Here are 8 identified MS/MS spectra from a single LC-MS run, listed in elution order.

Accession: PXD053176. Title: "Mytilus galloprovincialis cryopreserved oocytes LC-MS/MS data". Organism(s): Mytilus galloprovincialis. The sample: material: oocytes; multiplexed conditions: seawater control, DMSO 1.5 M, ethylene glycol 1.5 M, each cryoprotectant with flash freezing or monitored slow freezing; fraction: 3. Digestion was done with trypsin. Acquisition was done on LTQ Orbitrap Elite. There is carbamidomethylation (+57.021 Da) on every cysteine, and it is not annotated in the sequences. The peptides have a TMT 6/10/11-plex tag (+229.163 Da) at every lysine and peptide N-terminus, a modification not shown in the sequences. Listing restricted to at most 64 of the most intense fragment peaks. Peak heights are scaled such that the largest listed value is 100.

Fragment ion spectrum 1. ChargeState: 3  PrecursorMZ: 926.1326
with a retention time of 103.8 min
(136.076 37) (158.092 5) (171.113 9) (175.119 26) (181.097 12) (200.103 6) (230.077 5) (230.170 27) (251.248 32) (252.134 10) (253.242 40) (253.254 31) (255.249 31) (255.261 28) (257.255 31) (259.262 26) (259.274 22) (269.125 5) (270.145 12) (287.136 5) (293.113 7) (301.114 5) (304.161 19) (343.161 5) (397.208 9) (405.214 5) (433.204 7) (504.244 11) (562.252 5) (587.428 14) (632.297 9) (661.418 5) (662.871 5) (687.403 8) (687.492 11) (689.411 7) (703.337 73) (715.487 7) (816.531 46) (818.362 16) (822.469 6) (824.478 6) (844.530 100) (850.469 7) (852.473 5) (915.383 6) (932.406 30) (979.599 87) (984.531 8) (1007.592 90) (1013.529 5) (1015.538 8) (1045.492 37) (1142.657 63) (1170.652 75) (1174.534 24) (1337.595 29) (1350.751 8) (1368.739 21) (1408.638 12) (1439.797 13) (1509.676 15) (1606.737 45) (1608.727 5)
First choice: KQEYYPTAYELNDAQAEER
P(correct): 99%
Peak assignments:
(136.076 37)[immonium Y] (158.092 5)[y1-NH3] (171.113 9)[?] (175.119 26)[y1] (181.097 12)[?] (200.103 6)[AQ internal] (230.077 5)[ND internal] (230.170 27)[whole tag] (251.248 32)[?] (252.134 10)[PTA-H2O internal] (253.242 40)[?] (253.254 31)[?] (255.249 31)[?] (255.261 28)[?] (257.255 31)[?] (259.262 26)[?] (259.274 22)[?] (269.125 5)[?] (270.145 12)[PTA internal] (287.136 5)[y2-NH3] (293.113 7)[EY internal] (301.114 5)[NDA internal] (304.161 19)[y2] (343.161 5)[LND internal] (397.208 9)[?] (405.214 5)[?] (433.204 7)[y3] (504.244 11)[y4] (562.252 5)[PTAYE internal] (587.428 14)[b1] (632.297 9)[y5] (661.418 5)[?] (662.871 5)[?] (687.403 8)[?] (687.492 11)[a2] (689.411 7)[?] (703.337 73)[y6] (715.487 7)[b2] (816.531 46)[a3] (818.362 16)[y7] (822.469 6)[?] (824.478 6)[?] (844.530 100)[b3] (850.469 7)[?] (852.473 5)[?] (915.383 6)[y8-NH3] (932.406 30)[y8] (979.599 87)[a4] (984.531 8)[?] (1007.592 90)[b4] (1013.529 5)[?] (1015.538 8)[?] (1045.492 37)[y9] (1142.657 63)[a5] (1170.652 75)[b5] (1174.534 24)[y10] (1337.595 29)[y11] (1350.751 8)[b7-H2O] (1368.739 21)[?] (1408.638 12)[y12] (1439.797 13)[b8] (1509.676 15)[y13] (1606.737 45)[y14] (1608.727 5)[?]

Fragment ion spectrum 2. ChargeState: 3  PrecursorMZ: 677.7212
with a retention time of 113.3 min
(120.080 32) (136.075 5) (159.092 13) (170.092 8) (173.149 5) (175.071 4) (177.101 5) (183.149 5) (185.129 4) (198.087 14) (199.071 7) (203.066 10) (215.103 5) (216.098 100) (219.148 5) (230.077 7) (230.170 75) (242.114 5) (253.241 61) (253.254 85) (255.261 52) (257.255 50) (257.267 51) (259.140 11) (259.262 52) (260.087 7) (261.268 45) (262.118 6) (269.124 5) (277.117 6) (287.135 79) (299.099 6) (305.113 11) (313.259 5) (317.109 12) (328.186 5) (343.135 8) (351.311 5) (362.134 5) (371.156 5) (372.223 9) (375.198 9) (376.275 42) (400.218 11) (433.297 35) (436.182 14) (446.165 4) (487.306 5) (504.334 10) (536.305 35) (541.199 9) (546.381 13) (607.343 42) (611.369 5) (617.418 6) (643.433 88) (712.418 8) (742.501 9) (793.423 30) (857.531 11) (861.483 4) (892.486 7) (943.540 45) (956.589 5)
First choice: IRETVDQVEDLQK
P(correct): 90%
Peak assignments:
(120.080 32)[?] (136.075 5)[?] (159.092 13)[?] (170.092 8)[?] (173.149 5)[?] (175.071 4)[?] (177.101 5)[?] (183.149 5)[?] (185.129 4)[?] (198.087 14)[?] (199.071 7)[?] (203.066 10)[?] (215.103 5)[?] (216.098 100)[?] (219.148 5)[?] (230.077 7)[?] (230.170 75)[whole tag] (242.114 5)[?] (253.241 61)[?] (253.254 85)[?] (255.261 52)[?] (257.255 50)[?] (257.267 51)[?] (259.140 11)[?] (259.262 52)[?] (260.087 7)[?] (261.268 45)[?] (262.118 6)[?] (269.124 5)[?] (277.117 6)[?] (287.135 79)[?] (299.099 6)[?] (305.113 11)[?] (313.259 5)[?] (317.109 12)[?] (328.186 5)[?] (343.135 8)[?] (351.311 5)[?] (362.134 5)[?] (371.156 5)[?] (372.223 9)[?] (375.198 9)[?] (376.275 42)[y1] (400.218 11)[?] (433.297 35)[?] (436.182 14)[?] (446.165 4)[?] (487.306 5)[y2-NH3] (504.334 10)[y2] (536.305 35)[b7^2] (541.199 9)[?] (546.381 13)[?] (607.343 42)[?] (611.369 5)[b3-NH3] (617.418 6)[y3] (643.433 88)[?] (712.418 8)[b4-NH3] (742.501 9)[?] (793.423 30)[?] (857.531 11)[?] (861.483 4)[y5] (892.486 7)[?] (943.540 45)[b6] (956.589 5)[?]

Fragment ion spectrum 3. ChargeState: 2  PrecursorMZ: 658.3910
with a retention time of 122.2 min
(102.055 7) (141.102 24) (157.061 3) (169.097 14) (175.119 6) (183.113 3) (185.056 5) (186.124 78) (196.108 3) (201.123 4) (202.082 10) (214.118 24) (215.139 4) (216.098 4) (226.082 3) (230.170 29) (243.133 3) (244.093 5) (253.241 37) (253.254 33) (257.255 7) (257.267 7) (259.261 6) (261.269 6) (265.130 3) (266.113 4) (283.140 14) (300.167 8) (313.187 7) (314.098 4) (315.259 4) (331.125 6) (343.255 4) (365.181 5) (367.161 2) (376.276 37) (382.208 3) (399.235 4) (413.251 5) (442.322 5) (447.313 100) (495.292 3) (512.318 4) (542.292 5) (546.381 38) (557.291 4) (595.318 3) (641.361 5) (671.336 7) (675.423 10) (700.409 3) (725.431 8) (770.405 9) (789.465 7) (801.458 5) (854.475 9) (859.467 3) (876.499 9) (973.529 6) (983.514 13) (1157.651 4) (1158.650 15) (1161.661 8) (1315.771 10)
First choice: IVEETLNLR
P(correct): 90%
Peak assignments:
(102.055 7)[immonium E] (141.102 24)[?] (157.061 3)[?] (169.097 14)[?] (175.119 6)[y1] (183.113 3)[?] (185.056 5)[?] (186.124 78)[?] (196.108 3)[?] (201.123 4)[?] (202.082 10)[?] (214.118 24)[?] (215.139 4)[?] (216.098 4)[?] (226.082 3)[?] (230.170 29)[whole tag] (243.133 3)[?] (244.093 5)[?] (253.241 37)[?] (253.254 33)[?] (257.255 7)[?] (257.267 7)[?] (259.261 6)[?] (261.269 6)[?] (265.130 3)[?] (266.113 4)[?] (283.140 14)[?] (300.167 8)[?] (313.187 7)[?] (314.098 4)[?] (315.259 4)[a1] (331.125 6)[?] (343.255 4)[b1] (365.181 5)[?] (367.161 2)[?] (376.276 37)[?] (382.208 3)[?] (399.235 4)[?] (413.251 5)[?] (442.322 5)[b2] (447.313 100)[?] (495.292 3)[?] (512.318 4)[?] (542.292 5)[?] (546.381 38)[?] (557.291 4)[?] (595.318 3)[?] (641.361 5)[?] (671.336 7)[?] (675.423 10)[?] (700.409 3)[b4] (725.431 8)[?] (770.405 9)[?] (789.465 7)[?] (801.458 5)[b5] (854.475 9)[?] (859.467 3)[?] (876.499 9)[?] (973.529 6)[y8] (983.514 13)[?] (1157.651 4)[?] (1158.650 15)[?] (1161.661 8)[?] (1315.771 10)[prec]

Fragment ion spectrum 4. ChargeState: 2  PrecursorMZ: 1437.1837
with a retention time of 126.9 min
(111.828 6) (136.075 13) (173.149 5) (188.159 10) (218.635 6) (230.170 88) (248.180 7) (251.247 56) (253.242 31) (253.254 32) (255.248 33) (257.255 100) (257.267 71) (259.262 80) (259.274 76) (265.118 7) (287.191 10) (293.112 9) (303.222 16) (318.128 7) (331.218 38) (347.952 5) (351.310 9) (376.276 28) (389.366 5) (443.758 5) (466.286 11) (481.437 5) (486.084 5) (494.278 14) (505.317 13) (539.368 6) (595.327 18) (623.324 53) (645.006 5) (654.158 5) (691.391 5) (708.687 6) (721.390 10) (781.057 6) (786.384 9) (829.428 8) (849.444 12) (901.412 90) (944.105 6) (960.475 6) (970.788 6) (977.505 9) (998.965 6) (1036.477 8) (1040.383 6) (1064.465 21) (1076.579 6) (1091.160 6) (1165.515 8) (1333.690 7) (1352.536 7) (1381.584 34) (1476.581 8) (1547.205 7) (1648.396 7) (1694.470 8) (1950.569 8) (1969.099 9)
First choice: TYEYDYTTDVDTTVQGASEEK
P(correct): 99%
Peak assignments:
(111.828 6)[?] (136.075 13)[immonium Y] (173.149 5)[?] (188.159 10)[?] (218.635 6)[?] (230.170 88)[whole tag] (248.180 7)[?] (251.247 56)[?] (253.242 31)[?] (253.254 32)[?] (255.248 33)[?] (257.255 100)[?] (257.267 71)[?] (259.262 80)[?] (259.274 76)[?] (265.118 7)[?] (287.191 10)[?] (293.112 9)[?] (303.222 16)[a1] (318.128 7)[TTD internal] (331.218 38)[b1] (347.952 5)[?] (351.310 9)[?] (376.276 28)[y1] (389.366 5)[?] (443.758 5)[?] (466.286 11)[a2] (481.437 5)[?] (486.084 5)[?] (494.278 14)[b2] (505.317 13)[y2] (539.368 6)[?] (595.327 18)[a3] (623.324 53)[b3] (645.006 5)[?] (654.158 5)[?] (691.391 5)[?] (708.687 6)[?] (721.390 10)[y4] (781.057 6)[?] (786.384 9)[b4] (829.428 8)[?] (849.444 12)[y6] (901.412 90)[b5] (944.105 6)[?] (960.475 6)[y7-NH3] (970.788 6)[?] (977.505 9)[y7] (998.965 6)[?] (1036.477 8)[a6] (1040.383 6)[?] (1064.465 21)[b6] (1076.579 6)[y8] (1091.160 6)[?] (1165.515 8)[b7] (1333.690 7)[?] (1352.536 7)[?] (1381.584 34)[b9] (1476.581 8)[?] (1547.205 7)[?] (1648.396 7)[?] (1694.470 8)[?] (1950.569 8)[?] (1969.099 9)[?]

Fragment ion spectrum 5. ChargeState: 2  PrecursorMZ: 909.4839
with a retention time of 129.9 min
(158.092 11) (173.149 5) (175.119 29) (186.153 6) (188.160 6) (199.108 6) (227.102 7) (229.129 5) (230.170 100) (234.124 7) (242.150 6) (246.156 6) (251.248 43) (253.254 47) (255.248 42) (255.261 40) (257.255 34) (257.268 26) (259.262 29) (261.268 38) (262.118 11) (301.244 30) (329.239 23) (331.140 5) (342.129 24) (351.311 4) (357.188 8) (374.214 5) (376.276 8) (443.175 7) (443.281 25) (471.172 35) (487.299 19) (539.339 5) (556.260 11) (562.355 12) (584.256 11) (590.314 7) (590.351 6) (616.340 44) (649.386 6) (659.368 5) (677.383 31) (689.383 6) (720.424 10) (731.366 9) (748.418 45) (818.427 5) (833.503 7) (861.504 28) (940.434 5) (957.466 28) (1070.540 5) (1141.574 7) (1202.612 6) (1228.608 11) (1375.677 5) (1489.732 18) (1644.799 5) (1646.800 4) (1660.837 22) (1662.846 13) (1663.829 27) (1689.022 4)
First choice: VNFSALPEDEIQAR
P(correct): 99%
Peak assignments:
(158.092 11)[y1-NH3] (173.149 5)[?] (175.119 29)[y1] (186.153 6)[?] (188.160 6)[?] (199.108 6)[?] (227.102 7)[?] (229.129 5)[y2-NH3] (230.170 100)[whole tag] (234.124 7)[?] (242.150 6)[?] (246.156 6)[y2] (251.248 43)[?] (253.254 47)[?] (255.248 42)[?] (255.261 40)[?] (257.255 34)[?] (257.268 26)[?] (259.262 29)[?] (261.268 38)[?] (262.118 11)[?] (301.244 30)[a1] (329.239 23)[b1] (331.140 5)[?] (342.129 24)[PED internal] (351.311 4)[?] (357.188 8)[y3-NH3] (374.214 5)[y3] (376.276 8)[?] (443.175 7)[?] (443.281 25)[b2] (471.172 35)[PEDE internal] (487.299 19)[y4] (539.339 5)[?] (556.260 11)[?] (562.355 12)[a3] (584.256 11)[PEDEI internal] (590.314 7)[?] (590.351 6)[b3] (616.340 44)[y5] (649.386 6)[a4] (659.368 5)[b4-H2O] (677.383 31)[b4] (689.383 6)[?] (720.424 10)[a5] (731.366 9)[y6] (748.418 45)[b5] (818.427 5)[?] (833.503 7)[a6] (861.504 28)[b6] (940.434 5)[y8-NH3] (957.466 28)[y8] (1070.540 5)[y9] (1141.574 7)[y10] (1202.612 6)[b9] (1228.608 11)[y11] (1375.677 5)[y12] (1489.732 18)[y13] (1644.799 5)[?] (1646.800 4)[?] (1660.837 22)[?] (1662.846 13)[?] (1663.829 27)[?] (1689.022 4)[?]

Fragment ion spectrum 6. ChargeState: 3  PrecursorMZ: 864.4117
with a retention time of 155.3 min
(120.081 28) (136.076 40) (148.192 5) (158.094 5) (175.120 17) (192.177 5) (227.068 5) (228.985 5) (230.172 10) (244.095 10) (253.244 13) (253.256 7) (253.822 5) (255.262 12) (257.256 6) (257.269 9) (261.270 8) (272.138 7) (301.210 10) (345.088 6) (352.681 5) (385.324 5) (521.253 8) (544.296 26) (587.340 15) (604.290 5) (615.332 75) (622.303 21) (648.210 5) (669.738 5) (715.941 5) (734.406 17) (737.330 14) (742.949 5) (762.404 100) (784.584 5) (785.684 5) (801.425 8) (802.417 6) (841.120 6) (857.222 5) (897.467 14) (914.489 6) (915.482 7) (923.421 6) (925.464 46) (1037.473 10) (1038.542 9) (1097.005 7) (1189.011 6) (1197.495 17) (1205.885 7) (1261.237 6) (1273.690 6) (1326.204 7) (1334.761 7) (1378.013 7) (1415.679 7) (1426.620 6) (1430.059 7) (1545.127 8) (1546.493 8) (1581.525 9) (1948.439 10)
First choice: AENAFYLQDICNSVDTTMNR
P(correct): 90%
Peak assignments:
(120.081 28)[immonium F] (136.076 40)[immonium Y] (148.192 5)[?] (158.094 5)[y1-NH3] (175.120 17)[y1] (192.177 5)[?] (227.068 5)[?] (228.985 5)[?] (230.172 10)[whole tag] (244.095 10)[EN internal] (253.244 13)[?] (253.256 7)[?] (253.822 5)[?] (255.262 12)[?] (257.256 6)[?] (257.269 9)[?] (261.270 8)[?] (272.138 7)[y2-NH3] (301.210 10)[b1] (345.088 6)[?] (352.681 5)[?] (385.324 5)[?] (521.253 8)[y4] (544.296 26)[b3] (587.340 15)[a4] (604.290 5)[y5-H2O] (615.332 75)[b4] (622.303 21)[y5] (648.210 5)[?] (669.738 5)[?] (715.941 5)[?] (734.406 17)[a5] (737.330 14)[y6] (742.949 5)[?] (762.404 100)[b5] (784.584 5)[?] (785.684 5)[?] (801.425 8)[?] (802.417 6)[?] (841.120 6)[?] (857.222 5)[?] (897.467 14)[a6] (914.489 6)[?] (915.482 7)[?] (923.421 6)[y8] (925.464 46)[b6] (1037.473 10)[y9] (1038.542 9)[b7] (1097.005 7)[?] (1189.011 6)[?] (1197.495 17)[y10] (1205.885 7)[?] (1261.237 6)[?] (1273.690 6)[?] (1326.204 7)[?] (1334.761 7)[?] (1378.013 7)[?] (1415.679 7)[?] (1426.620 6)[?] (1430.059 7)[?] (1545.127 8)[?] (1546.493 8)[?] (1581.525 9)[?] (1948.439 10)[?]

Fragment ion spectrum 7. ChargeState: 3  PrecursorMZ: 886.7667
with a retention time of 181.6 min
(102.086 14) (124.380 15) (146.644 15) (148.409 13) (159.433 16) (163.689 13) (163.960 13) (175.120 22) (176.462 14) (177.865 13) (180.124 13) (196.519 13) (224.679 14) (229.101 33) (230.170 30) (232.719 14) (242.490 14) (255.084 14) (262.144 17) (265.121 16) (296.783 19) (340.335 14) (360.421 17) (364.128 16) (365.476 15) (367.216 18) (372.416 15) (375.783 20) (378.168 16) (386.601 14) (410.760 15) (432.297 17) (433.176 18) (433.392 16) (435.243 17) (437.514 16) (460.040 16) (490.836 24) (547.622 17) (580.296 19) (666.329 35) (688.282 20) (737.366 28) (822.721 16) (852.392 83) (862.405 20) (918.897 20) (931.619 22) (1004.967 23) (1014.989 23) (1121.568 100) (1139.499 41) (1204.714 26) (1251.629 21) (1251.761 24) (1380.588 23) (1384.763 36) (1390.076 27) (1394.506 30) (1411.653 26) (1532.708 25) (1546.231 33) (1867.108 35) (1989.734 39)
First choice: SDFSADATDIDAVPMVYDLEVR
P(correct): 90%
Peak assignments:
(102.086 14)[?] (124.380 15)[?] (146.644 15)[?] (148.409 13)[?] (159.433 16)[?] (163.689 13)[?] (163.960 13)[?] (175.120 22)[y1] (176.462 14)[?] (177.865 13)[?] (180.124 13)[?] (196.519 13)[?] (224.679 14)[?] (229.101 33)[?] (230.170 30)[whole tag] (232.719 14)[?] (242.490 14)[?] (255.084 14)[?] (262.144 17)[?] (265.121 16)[?] (296.783 19)[?] (340.335 14)[?] (360.421 17)[?] (364.128 16)[?] (365.476 15)[?] (367.216 18)[?] (372.416 15)[?] (375.783 20)[?] (378.168 16)[VYD internal] (386.601 14)[?] (410.760 15)[?] (432.297 17)[?] (433.176 18)[?] (433.392 16)[?] (435.243 17)[?] (437.514 16)[?] (460.040 16)[?] (490.836 24)[?] (547.622 17)[?] (580.296 19)[?] (666.329 35)[b4] (688.282 20)[?] (737.366 28)[b5] (822.721 16)[?] (852.392 83)[b6] (862.405 20)[?] (918.897 20)[?] (931.619 22)[?] (1004.967 23)[?] (1014.989 23)[?] (1121.568 100)[y9] (1139.499 41)[b9] (1204.714 26)[?] (1251.629 21)[?] (1251.761 24)[?] (1380.588 23)[?] (1384.763 36)[?] (1390.076 27)[?] (1394.506 30)[?] (1411.653 26)[?] (1532.708 25)[?] (1546.231 33)[?] (1867.108 35)[?] (1989.734 39)[?]

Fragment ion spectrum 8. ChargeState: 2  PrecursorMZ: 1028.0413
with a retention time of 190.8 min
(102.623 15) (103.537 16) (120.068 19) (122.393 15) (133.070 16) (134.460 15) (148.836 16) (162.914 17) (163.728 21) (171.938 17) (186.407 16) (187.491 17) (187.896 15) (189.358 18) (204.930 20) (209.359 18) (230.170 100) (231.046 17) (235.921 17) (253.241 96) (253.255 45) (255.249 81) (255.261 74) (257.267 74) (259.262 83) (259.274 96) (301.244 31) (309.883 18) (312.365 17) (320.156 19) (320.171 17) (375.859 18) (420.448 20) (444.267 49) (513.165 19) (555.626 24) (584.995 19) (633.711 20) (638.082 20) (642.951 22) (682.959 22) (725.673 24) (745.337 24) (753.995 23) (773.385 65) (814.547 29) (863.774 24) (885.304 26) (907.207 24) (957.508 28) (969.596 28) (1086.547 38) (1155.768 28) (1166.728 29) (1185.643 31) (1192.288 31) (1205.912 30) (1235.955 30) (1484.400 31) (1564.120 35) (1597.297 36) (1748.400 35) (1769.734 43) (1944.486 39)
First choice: VDVDDLAEIAMDYK
P(correct): 90%
Peak assignments:
(102.623 15)[?] (103.537 16)[?] (120.068 19)[?] (122.393 15)[?] (133.070 16)[?] (134.460 15)[?] (148.836 16)[?] (162.914 17)[?] (163.728 21)[?] (171.938 17)[?] (186.407 16)[?] (187.491 17)[?] (187.896 15)[?] (189.358 18)[?] (204.930 20)[?] (209.359 18)[?] (230.170 100)[whole tag] (231.046 17)[?] (235.921 17)[?] (253.241 96)[?] (253.255 45)[?] (255.249 81)[?] (255.261 74)[?] (257.267 74)[?] (259.262 83)[?] (259.274 96)[?] (301.244 31)[a1] (309.883 18)[?] (312.365 17)[?] (320.156 19)[?] (320.171 17)[?] (375.859 18)[?] (420.448 20)[?] (444.267 49)[b2] (513.165 19)[?] (555.626 24)[?] (584.995 19)[?] (633.711 20)[?] (638.082 20)[?] (642.951 22)[?] (682.959 22)[?] (725.673 24)[?] (745.337 24)[?] (753.995 23)[?] (773.385 65)[b5] (814.547 29)[?] (863.774 24)[?] (885.304 26)[?] (907.207 24)[?] (957.508 28)[b7] (969.596 28)[?] (1086.547 38)[b8] (1155.768 28)[?] (1166.728 29)[?] (1185.643 31)[?] (1192.288 31)[?] (1205.912 30)[?] (1235.955 30)[?] (1484.400 31)[?] (1564.120 35)[?] (1597.297 36)[?] (1748.400 35)[?] (1769.734 43)[?] (1944.486 39)[?]